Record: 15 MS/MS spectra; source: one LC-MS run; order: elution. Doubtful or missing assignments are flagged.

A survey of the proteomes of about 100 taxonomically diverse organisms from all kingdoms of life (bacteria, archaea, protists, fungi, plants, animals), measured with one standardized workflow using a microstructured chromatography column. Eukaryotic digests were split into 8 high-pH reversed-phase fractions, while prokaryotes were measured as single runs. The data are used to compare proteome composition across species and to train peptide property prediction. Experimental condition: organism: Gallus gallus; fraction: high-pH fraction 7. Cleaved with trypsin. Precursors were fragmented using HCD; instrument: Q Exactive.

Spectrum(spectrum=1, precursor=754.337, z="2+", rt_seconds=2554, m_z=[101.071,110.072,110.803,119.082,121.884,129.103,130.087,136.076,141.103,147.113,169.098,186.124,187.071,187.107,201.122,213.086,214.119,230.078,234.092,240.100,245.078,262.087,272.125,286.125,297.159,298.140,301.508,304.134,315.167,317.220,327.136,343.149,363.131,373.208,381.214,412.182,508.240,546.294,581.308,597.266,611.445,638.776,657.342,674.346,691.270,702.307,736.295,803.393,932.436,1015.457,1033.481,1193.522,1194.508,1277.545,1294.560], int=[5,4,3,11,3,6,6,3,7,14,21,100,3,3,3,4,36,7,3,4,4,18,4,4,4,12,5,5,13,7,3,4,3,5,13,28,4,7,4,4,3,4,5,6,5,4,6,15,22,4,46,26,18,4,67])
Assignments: 147.113 y1 +K, 317.220 y3 +GL, 546.294 y5 +NN[+0.9840], 674.346 y6 +Q, 803.393 y7 +E, 932.436 y8 +E, 1033.481 y9 +T, 1193.522 y10 +C[+57.0215], 597.266 y10++, 1294.560 y11 +T, 214.119 b2 +NV, 315.167 b3 +T, 129.103 y1-H2O, 130.087 y1-NH3, 508.240 y9-H2O++, 1277.545 y11-NH3, 638.776 y11-H2O++, 297.159 b3-H2O, 298.140 b3-NH3, 186.124 a2, 201.122 internal VT, 230.078 internal NN[+0.9840], 234.092 internal TC[+57.0215]-CO, 262.087 internal TC[+57.0215], 101.071 imm. Q
Peptide: NVTC[+57.0215]TEEQNN[+0.9840]GLK (90%); or NVTC[+57.0215]TEEQN[+0.9840]NGLK (10%)
Positional isomers that this scan does not fully resolve.

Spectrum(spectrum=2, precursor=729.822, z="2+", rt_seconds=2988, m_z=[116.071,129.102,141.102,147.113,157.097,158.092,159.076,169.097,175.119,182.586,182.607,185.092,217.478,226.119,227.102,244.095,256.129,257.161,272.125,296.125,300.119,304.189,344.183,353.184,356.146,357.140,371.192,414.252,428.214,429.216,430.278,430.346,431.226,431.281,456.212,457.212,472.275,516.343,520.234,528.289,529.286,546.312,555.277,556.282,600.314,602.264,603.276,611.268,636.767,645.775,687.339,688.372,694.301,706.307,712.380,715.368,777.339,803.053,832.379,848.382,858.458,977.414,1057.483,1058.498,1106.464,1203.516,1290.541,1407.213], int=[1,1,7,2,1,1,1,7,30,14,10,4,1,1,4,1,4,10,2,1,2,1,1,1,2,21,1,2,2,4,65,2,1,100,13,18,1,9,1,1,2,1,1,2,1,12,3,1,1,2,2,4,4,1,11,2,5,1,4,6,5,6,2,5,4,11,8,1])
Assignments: 175.119 y1 +R, 520.234 y4 +ESE, 706.307 y5 +E[+57.0215], 777.339 y6 +A, 848.382 y7 +A, 977.414 y8 +E, 1106.464 y9 +E, 1203.516 y10 +P, 602.264 y10++, 1290.541 y11 +S, 645.775 y11++, 694.301 y12++ +P, 169.097 b2 +AP, 256.129 b3 +S, 353.184 b4 +P, 611.268 b6 +EE, 158.092 y1-NH3, 636.767 y11-H2O++, 141.102 a2, 272.125 internal EAA, 356.146 internal PEE
Peptide: APSPEEAAE[+57.0215]ESER (65%)

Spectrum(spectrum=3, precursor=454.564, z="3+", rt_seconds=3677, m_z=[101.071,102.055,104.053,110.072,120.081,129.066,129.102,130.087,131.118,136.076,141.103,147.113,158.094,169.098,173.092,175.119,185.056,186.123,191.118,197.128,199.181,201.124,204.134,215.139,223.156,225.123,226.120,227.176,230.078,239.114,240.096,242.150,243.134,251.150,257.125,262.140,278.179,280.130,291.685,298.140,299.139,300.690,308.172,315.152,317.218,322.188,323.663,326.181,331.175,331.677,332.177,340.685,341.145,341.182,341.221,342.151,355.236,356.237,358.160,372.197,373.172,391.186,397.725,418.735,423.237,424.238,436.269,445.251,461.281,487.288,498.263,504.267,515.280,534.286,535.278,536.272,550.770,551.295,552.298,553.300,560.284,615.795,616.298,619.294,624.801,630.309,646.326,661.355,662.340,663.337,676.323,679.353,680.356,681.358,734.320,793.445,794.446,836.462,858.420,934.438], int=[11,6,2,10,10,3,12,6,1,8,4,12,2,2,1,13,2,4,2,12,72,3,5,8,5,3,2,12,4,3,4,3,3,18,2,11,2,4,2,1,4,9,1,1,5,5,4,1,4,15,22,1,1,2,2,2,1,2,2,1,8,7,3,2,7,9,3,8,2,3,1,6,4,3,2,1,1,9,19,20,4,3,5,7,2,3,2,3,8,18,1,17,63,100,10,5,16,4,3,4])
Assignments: 147.113 y1 +K, 262.140 y2 +D, 391.186 y3 +E, 504.267 y4 +L, 619.294 y5 +D, 734.320 y6 +D, 934.438 y8 +SI, 560.284 y9++ +K[+57.0215], 624.801 y10++ +E, 243.134 b2 +LE, 515.280 b4 +K[+57.0215]S, 372.197 b6++ +ID, 858.420 b7 +D, 129.102 y1-H2O, 130.087 y1-NH3, 373.172 y3-H2O, 615.795 y10-H2O++, 225.123 b2-H2O, 215.139 a2, 487.288 a4, 102.055 imm. E, 616.298 y10-H2O++ iso1
Peptide: LEK[+57.0215]SIDDLEDK (40%)

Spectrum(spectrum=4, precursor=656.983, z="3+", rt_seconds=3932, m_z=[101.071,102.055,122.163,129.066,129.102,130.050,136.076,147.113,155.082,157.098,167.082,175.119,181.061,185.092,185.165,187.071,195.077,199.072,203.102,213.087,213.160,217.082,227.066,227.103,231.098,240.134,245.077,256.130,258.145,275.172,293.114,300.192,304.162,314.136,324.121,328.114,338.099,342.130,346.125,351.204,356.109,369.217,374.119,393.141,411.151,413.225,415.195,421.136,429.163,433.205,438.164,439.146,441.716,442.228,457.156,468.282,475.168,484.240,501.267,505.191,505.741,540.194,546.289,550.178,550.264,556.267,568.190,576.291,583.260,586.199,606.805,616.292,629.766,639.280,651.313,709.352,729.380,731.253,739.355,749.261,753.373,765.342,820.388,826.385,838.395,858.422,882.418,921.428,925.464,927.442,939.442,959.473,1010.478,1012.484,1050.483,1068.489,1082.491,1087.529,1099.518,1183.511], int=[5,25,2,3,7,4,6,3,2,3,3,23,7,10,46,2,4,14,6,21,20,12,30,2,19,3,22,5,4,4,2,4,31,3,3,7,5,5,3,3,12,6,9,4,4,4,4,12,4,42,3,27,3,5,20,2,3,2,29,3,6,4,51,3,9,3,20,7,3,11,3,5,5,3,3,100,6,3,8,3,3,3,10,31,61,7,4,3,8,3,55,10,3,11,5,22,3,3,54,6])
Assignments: 147.113 y1 +K, 275.172 y2 +Q, 501.267 y4 +PE, 616.292 y5 +D, 729.380 y6 +L, 858.422 y7 +E, 959.473 y8 +T, 1087.529 y9 +Q, 185.092 b2 +PS, 314.136 b3 +E, 442.228 b4 +K, 753.373 b7 +PDV, 882.418 b8 +E, 441.716 b8++, 1010.478 b9 +Q, 505.741 b9++, 556.267 b10++ +T, 129.102 y1-H2O, 258.145 y2-NH3, 484.240 y4-NH3, 927.442 y16-H2O++, 167.082 b2-H2O, 433.205 b8-NH3++, 157.098 a2, 651.313 p-NH3+++, 101.071 imm. Q, 102.055 imm. E
Peptide: PSEKPDVEQTELDPEQK (90%)

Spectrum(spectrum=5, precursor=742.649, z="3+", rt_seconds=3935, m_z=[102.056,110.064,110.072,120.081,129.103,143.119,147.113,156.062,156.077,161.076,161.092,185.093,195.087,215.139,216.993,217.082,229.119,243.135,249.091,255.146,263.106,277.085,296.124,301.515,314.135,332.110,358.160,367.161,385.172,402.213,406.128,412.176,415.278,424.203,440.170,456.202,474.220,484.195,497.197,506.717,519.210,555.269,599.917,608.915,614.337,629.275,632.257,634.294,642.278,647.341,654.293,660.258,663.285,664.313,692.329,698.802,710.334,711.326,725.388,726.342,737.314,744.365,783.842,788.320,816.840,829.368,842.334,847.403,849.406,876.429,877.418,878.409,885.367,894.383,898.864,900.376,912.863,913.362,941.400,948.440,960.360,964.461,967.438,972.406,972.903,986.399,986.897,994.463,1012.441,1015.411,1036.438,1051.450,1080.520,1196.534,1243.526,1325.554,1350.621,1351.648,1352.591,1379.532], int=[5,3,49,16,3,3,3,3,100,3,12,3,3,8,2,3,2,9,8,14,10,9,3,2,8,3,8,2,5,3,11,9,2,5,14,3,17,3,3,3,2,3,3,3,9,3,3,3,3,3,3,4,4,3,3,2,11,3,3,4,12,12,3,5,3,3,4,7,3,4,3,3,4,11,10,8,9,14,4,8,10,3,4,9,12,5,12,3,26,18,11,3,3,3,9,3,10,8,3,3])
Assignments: 156.077 y1 +H, 255.146 y2 +V, 402.213 y3 +F, 710.334 y7, 847.403 y8 +H, 424.203 y8++, 994.463 y9 +F, 783.842 y17++, 440.170 b5, 497.197 b6 +G, 660.258 b7 +Y, 788.320 b9 +GA, 960.360 b11 +GD, 1379.532 b16, 912.863 b21++, 986.399 b22++ +F, 161.076 a2, 412.176 a5, 632.257 a7, 110.072 imm. H, 120.081 imm. F, 913.362 b21++ iso1
Peptide: GMGGHGYGAGDAGSGFHGGGHFVH (90%)

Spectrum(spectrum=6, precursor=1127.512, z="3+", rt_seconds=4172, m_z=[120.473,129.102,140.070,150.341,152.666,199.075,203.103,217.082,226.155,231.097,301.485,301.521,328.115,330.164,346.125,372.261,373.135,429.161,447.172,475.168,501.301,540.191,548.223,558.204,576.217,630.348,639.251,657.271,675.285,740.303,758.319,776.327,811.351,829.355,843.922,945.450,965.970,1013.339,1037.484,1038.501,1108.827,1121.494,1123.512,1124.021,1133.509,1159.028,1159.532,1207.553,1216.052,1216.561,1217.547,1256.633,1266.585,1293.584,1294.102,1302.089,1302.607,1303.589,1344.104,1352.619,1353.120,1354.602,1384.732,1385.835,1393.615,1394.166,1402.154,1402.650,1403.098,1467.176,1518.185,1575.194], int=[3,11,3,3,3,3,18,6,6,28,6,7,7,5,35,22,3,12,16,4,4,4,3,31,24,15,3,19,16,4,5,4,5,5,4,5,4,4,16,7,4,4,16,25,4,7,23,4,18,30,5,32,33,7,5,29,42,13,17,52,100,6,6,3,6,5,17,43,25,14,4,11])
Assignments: 372.261 y3 +PKK, 501.301 y4 +E, 630.348 y5 +E, 945.450 y8 +AED, 1256.633 y11 +PTL, 1384.732 y12 +K, 1037.484 y19++, 1123.512 y21++ +GD, 1159.028 y22++ +A, 1216.052 y23++ +N, 1266.585 y24++ +T, 1302.089 y25++ +A, 1352.619 y26++ +T, 1402.154 y27++ +V, 231.097 b2 +TE, 346.125 b3 +D, 447.172 b4 +T, 576.217 b5 +E, 675.285 b6 +V, 776.327 b7 +T, 1133.509 b11, 1217.547 b24++, 129.102 y1-H2O, 1207.553 y23-NH3++, 1293.584 y25-NH3++, 1344.104 y26-NH3++, 328.115 b3-H2O, 429.161 b4-H2O, 558.204 b5-H2O, 657.271 b6-H2O, 758.319 b7-H2O, 829.355 b8-H2O, 203.103 a2, 548.223 a5, 217.082 internal DT, 226.155 internal KP, 330.164 internal TEV, 475.168 internal EDTE, 1124.021 y21++ iso1, 1159.532 y22++ iso1, 1216.561 y23++ iso1, 1353.120 y26++ iso1, 1402.650 y27++ iso1
Peptide: TEDTEVTATNAGDGSEDATEKPTLAEDEEPKK as its M+2 isotope (98%)

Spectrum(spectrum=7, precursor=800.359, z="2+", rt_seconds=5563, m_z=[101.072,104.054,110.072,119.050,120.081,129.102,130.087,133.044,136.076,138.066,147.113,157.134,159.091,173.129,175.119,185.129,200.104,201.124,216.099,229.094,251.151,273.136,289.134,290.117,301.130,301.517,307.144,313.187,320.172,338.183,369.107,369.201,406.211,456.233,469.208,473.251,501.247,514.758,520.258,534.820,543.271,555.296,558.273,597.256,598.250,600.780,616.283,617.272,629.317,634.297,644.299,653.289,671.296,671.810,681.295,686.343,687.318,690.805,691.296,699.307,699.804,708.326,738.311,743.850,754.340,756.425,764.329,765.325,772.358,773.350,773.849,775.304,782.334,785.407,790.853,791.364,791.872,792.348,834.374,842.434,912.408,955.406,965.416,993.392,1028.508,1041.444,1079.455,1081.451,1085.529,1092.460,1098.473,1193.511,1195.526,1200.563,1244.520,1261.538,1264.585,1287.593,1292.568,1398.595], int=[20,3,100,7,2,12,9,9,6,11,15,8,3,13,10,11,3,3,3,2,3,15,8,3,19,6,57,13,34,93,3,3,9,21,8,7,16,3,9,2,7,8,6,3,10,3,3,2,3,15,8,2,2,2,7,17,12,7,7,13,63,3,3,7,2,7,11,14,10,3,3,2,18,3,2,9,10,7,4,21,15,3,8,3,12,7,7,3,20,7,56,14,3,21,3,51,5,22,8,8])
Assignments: 147.113 y1 +K, 307.144 y2 +C[+57.0215], 406.211 y3 +V, 520.258 y4 +N, 634.297 y5 +N, 765.325 y6 +M, 912.408 y7 +F, 1041.444 y8 +E, 1098.473 y9 +G, 1261.538 y10 +Y, 1398.595 y11 +H, 699.804 y11++, 201.124 b2 +SL, 338.183 b3 +H, 501.247 b4 +Y, 558.273 b5 +G, 687.318 b6 +E, 834.374 b7 +F, 965.416 b8 +M, 1079.455 b9 +N, 1193.511 b10 +N, 597.256 b10++, 1292.568 b11 +V, 129.102 y1-H2O, 130.087 y1-NH3, 289.134 y2-H2O, 290.117 y2-NH3, 617.272 y5-NH3, 1081.451 y9-NH3, 1244.520 y10-NH3, 690.805 y11-H2O++, 691.296 y11-NH3++, 320.172 b3-H2O, 173.129 a2, 473.251 a4, 1264.585 a11, 790.853 p-H2O++, 229.094 internal NN, 251.151 internal LH, 273.136 internal HY-CO, 301.130 internal HY, 104.054 imm. M, 110.072 imm. H, 120.081 imm. F, 133.044 imm. C(cam), 136.076 imm. Y
Peptide: SLHYGEFMNNVC[+57.0215]K as its M+1 isotope (99%)

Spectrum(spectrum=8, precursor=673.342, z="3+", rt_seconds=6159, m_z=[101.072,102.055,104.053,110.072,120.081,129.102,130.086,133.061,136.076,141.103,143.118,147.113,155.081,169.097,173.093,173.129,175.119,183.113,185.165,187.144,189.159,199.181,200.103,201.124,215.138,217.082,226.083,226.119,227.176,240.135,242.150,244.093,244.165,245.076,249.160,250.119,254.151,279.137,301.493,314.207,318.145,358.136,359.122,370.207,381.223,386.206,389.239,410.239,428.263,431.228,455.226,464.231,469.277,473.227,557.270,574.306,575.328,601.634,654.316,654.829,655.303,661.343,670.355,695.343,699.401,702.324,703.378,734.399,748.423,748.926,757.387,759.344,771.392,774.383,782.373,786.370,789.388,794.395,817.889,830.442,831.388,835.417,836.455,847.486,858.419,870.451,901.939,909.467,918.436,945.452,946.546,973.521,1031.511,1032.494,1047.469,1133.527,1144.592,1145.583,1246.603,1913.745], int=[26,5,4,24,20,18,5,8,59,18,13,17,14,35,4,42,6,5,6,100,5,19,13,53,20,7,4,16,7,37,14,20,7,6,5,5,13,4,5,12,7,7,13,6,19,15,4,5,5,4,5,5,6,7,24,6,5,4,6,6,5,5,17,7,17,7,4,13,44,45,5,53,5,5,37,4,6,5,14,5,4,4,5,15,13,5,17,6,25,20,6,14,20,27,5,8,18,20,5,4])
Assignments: 147.113 y1 +K, 381.223 y3 +PH, 702.324 y6 +SSM[+15.9949], 759.344 y7 +G, 858.419 y8 +V, 945.452 y9 +S, 473.227 y9++, 1032.494 y10 +S, 1133.527 y11 +T, 1246.603 y12 +L, 782.373 y15++ +PGY, 817.889 y16++ +A, 901.939 y18++ +PA, 215.138 b2 +TI, 771.392 b8, 129.102 y1-H2O, 130.086 y1-NH3, 695.343 y7-CH4SO, 187.144 a2, 226.119 internal APG, 240.135 internal PAA, 318.145 internal PGY, 431.228 internal PGYL, 557.270 internal PAAPGY, 104.053 imm. M, 110.072 imm. H, 136.076 imm. Y
Peptide: TIPAAPGYLTSSVGSSM[+15.9949]PHK as its M+1 isotope (99%)

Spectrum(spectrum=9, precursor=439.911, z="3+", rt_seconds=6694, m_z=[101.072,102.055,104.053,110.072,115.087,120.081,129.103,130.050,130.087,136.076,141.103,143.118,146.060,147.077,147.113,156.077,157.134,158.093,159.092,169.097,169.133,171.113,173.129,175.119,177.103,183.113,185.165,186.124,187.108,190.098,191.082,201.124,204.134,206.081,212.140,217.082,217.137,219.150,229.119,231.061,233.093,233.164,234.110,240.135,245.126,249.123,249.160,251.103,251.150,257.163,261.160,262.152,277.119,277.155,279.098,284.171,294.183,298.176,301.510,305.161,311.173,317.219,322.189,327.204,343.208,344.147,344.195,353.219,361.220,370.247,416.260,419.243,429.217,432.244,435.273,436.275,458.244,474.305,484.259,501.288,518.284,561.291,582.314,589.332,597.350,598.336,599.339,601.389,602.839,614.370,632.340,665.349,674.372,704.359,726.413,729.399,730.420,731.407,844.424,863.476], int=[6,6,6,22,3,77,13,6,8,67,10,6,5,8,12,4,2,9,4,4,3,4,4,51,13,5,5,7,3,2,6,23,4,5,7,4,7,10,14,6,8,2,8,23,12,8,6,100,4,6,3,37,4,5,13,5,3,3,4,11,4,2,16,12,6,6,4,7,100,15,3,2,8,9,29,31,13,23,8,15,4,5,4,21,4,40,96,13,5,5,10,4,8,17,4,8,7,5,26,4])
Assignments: 175.119 y1 +R, 262.152 y2 +S, 361.220 y3 +V, 474.305 y4 +I, 589.332 y5 +D, 704.359 y6 +D, 257.163 b2 +AK[+57.0215], 370.247 b3 +L, 501.288 b4 +M, 251.150 b4++, 614.370 b5 +L, 729.399 b6 +D, 844.424 b7 +D, 158.093 y1-NH3, 245.126 y2-NH3, 343.208 y3-H2O, 344.195 y3-NH3, 240.135 b2-NH3, 353.219 b3-NH3, 484.259 b4-NH3, 597.350 b5-NH3, 344.147 internal LDD, 104.053 imm. M
Peptide: AK[+57.0215]LMLDDIVSR (60%); or [+57.0215]-AKLMLDDIVSR (15%)
Positional isomers that this scan does not fully resolve.

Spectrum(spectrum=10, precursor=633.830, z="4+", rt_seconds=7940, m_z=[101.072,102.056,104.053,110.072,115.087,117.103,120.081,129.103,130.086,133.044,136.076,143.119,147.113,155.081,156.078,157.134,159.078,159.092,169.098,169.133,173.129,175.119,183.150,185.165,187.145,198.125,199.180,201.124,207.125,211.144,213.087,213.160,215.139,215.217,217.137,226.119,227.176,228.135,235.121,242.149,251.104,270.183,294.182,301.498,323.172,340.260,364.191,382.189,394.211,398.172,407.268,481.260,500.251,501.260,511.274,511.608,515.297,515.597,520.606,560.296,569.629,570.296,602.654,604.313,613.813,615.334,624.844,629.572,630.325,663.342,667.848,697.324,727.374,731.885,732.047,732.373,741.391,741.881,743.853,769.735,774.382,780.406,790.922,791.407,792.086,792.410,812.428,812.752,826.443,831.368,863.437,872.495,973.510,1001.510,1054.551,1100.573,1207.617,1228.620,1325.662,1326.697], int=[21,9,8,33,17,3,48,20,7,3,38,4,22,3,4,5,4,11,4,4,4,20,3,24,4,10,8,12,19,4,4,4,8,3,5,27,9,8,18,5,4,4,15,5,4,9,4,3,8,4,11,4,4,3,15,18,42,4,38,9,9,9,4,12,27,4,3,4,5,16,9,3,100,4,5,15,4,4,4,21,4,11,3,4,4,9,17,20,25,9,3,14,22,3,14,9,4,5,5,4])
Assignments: 175.119 y1 +R, 515.297 y5, 630.325 y6 +D, 727.374 y7 +P, 364.191 y7++, 826.443 y8 +V, 973.510 y9 +F, 1207.617 y11 +PH, 604.313 y11++, 732.047 y19+++, 769.735 y20+++ +L, 812.428 y21+++ +Q, 226.119 b2 +PQ, 500.251 b8++, 613.813 b10++ +VQ, 663.342 b11++ +V, 780.406 b13++ +PH, 520.606 b13+++, 569.629 b14+++ +F, 602.654 b15+++ +V, 198.125 a2, 629.572 p-NH3++++, 169.098 internal PA, 207.125 internal PH-CO, 213.087 internal PD, 228.135 internal VQ, 235.121 internal PH, 242.149 internal QL, 382.189 internal PHF, 481.260 internal VPHF, 101.072 imm. Q, 102.056 imm. E, 110.072 imm. H, 120.081 imm. F, 136.076 imm. Y
Peptide: PQLYRPEDVQVPHFVPDTPAAR (99%)

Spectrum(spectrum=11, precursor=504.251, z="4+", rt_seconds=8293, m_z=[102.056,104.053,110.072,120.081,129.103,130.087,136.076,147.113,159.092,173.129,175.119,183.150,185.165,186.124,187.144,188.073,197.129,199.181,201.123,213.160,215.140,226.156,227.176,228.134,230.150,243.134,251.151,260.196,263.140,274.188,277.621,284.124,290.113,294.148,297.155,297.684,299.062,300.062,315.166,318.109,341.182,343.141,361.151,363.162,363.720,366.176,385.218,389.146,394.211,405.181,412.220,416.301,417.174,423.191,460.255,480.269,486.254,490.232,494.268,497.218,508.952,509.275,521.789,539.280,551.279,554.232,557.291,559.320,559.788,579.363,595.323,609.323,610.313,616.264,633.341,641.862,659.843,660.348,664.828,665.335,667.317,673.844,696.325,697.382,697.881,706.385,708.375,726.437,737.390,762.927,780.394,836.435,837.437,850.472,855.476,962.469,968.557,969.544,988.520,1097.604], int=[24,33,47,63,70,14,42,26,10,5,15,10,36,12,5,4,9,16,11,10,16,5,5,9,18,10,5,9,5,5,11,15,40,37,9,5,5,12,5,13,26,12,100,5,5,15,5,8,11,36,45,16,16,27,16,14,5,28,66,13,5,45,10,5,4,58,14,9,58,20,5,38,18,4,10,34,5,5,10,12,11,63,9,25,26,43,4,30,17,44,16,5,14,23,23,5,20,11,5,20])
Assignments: 147.113 y1 +K, 294.148 y2 +M[+15.9949], 423.191 y3 +E, 554.232 y4 +M, 277.621 y4++, 667.317 y5 +I, 696.325 y11++, 226.156 b2 +KP, 412.220 b4 +GE, 509.275 b5 +P, 737.390 b7 +ID, 850.472 b8 +L, 494.268 b9++ +H, 559.788 b10++ +M, 609.323 b11++ +V, 673.844 b12++ +E, 129.103 y1-H2O, 130.087 y1-NH3, 230.150 y2-CH4SO, 405.181 y3-H2O, 490.232 y4-CH4SO, 962.469 y8-CH4SO, 394.211 b4-H2O, 551.279 b10-NH3++, 665.335 b12-NH3++, 284.124 internal PGE, 366.176 internal DLH, 497.218 internal DLHM, 102.056 imm. E, 104.053 imm. M, 110.072 imm. H
Peptide: KPGEPIDLHMVEIMEM[+15.9949]K as its M+1 isotope (99%)

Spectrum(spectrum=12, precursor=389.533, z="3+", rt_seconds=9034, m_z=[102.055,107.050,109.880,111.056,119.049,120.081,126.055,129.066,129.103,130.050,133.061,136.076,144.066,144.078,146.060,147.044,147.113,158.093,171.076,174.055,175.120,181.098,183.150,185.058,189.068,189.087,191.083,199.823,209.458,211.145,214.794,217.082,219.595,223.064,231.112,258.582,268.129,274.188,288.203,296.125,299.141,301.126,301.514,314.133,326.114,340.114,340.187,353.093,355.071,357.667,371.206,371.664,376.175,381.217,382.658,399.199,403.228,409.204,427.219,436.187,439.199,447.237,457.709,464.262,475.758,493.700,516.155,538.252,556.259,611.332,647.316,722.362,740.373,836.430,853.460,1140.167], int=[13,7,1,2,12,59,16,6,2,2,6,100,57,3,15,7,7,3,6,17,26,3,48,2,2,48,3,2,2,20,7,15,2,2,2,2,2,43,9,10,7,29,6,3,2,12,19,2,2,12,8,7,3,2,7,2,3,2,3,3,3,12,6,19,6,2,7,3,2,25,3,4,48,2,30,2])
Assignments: 175.120 y1 +R, 274.188 y2 +V, 464.262 y3 +W[+3.9949], 611.332 y4 +F, 740.373 y5 +E, 853.460 y6 +L, 475.758 y7++ +P, 217.082 b2 +DT, 314.133 b3 +P, 427.219 b4 +L, 556.259 b5 +E, 158.093 y1-NH3, 447.237 y3-NH3, 722.362 y5-H2O, 836.430 y6-NH3, 296.125 b3-H2O, 409.204 b4-H2O, 538.252 b5-H2O, 189.087 a2, 183.150 internal PL-CO, 211.145 internal PL, 340.187 internal PLE, 102.055 imm. E, 120.081 imm. F
Peptide: DTPLEFW[+3.9949]VR (90%)

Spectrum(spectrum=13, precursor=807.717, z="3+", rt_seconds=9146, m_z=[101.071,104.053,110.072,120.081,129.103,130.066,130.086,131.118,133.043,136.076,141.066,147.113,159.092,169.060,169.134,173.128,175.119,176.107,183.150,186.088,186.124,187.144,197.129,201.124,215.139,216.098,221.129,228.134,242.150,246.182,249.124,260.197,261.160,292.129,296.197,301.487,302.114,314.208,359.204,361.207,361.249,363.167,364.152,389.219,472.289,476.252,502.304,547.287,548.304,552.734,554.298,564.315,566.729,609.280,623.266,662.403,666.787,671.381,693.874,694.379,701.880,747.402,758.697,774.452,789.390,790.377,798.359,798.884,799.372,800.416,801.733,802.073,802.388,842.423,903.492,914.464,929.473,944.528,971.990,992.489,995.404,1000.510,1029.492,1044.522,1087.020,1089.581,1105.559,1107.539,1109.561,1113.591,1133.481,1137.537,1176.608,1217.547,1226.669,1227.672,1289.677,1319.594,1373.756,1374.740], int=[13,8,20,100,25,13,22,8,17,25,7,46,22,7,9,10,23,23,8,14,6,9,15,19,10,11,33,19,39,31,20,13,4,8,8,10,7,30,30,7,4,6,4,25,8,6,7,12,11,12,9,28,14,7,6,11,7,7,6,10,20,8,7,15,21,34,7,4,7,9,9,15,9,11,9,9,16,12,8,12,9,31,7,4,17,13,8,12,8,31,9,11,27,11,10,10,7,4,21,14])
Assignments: 147.113 y1 +K, 260.197 y2 +I, 361.249 y3 +T, 774.452 y6 +WNL, 903.492 y7 +E, 1089.581 y8 +W, 1176.608 y9 +S, 1289.677 y10 +L, 914.464 y14++, 971.990 y15++ +D, 1029.492 y16++ +D, 1087.020 y17++ +D, 1137.537 y18++ +T, 758.697 y18+++, 249.124 b2 +FT, 364.152 b3 +D, 995.404 b8, 566.729 b9++ +H, 623.266 b10++ +L, 666.787 b11++ +S, 129.103 y1-H2O, 130.086 y1-NH3, 221.129 a2, 110.072 imm. H, 120.081 imm. F, 159.092 imm. W
Peptide: FTDDDK[+57.0215]TDHLSWEWNLTIK (65%); or FTDDDKTDH[+57.0215]LSWEWNLTIK (5%)
Positional isomers that this scan does not fully resolve.

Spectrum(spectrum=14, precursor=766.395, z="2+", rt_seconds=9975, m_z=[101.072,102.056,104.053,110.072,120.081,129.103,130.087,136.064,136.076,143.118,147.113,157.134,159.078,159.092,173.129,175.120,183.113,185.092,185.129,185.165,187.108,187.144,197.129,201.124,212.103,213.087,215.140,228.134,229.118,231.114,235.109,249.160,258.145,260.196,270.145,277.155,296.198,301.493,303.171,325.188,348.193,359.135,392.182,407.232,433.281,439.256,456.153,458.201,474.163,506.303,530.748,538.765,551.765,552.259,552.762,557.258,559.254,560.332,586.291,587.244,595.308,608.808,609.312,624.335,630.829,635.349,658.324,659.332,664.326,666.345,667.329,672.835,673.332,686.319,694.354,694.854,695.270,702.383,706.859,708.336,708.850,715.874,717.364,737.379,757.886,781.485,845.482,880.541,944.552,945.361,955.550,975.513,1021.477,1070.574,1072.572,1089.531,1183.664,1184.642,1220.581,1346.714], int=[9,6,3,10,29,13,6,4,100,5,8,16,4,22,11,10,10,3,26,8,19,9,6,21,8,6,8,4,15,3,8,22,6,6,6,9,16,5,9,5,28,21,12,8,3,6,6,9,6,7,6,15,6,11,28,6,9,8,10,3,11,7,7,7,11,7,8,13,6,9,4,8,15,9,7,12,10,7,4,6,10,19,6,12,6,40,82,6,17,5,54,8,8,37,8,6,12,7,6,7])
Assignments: 147.113 y1 +K, 260.196 y2 +I, 407.232 y3 +M[+15.9949], 506.303 y4 +V, 635.349 y5 +E, 845.482 y7 +PL, 944.552 y8 +V, 229.118 b2 +LD, 587.244 b5 +DGW, 686.319 b6 +V, 129.103 y1-H2O, 130.087 y1-NH3, 781.485 y7-CH4SO, 201.124 a2, 559.254 a5, 658.324 a6, 102.056 imm. E, 104.053 imm. M, 159.092 imm. W, 659.332 a6 iso1
Peptide: LDDGWVPLEVM[+15.9949]IK as its M+1 isotope (99%)

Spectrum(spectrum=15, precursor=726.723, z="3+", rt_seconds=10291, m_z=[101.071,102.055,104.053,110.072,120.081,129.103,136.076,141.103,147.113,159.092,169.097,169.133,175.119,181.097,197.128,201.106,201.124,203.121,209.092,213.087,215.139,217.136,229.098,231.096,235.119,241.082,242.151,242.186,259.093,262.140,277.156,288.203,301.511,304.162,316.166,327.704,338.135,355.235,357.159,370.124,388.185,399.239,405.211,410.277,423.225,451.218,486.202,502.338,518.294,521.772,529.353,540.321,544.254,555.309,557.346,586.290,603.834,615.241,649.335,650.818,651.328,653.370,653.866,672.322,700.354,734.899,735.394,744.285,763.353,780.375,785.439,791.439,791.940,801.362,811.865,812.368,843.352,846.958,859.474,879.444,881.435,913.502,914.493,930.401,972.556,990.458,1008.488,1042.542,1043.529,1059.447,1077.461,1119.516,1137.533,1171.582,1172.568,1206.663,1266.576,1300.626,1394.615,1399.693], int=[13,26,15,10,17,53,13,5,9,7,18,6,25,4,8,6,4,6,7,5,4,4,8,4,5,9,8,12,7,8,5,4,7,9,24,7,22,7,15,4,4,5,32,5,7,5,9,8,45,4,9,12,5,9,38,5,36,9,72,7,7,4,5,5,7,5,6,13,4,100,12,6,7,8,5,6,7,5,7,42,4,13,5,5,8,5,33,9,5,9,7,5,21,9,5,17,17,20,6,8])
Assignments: 175.119 y1 +R, 288.203 y2 +L, 502.338 y4 +TI, 859.474 y7 +QNN[+0.9840], 972.556 y8 +L, 555.309 y9++ +H, 1206.663 y10 +P, 603.834 y10++, 653.370 y11++ +V, 734.899 y12++ +Y, 791.439 y13++ +L, 846.958 y14-NH3++, 209.092 b2-H2O, 338.135 b3-H2O, 451.218 b4-H2O, 102.055 a1, 101.071 imm. Q, 110.072 imm. H, 136.076 imm. Y, 735.394 y12++ iso1, 791.940 y13++ iso1
Peptide: EPELQLYVPHLQNN[+0.9840]TILR (45%); or EPELQLYVPHLQN[+0.9840]NTILR (30%); or EPELQLYVPHLQ[+0.9840]NNTILR (20%)
Positional isomers that this scan does not fully resolve.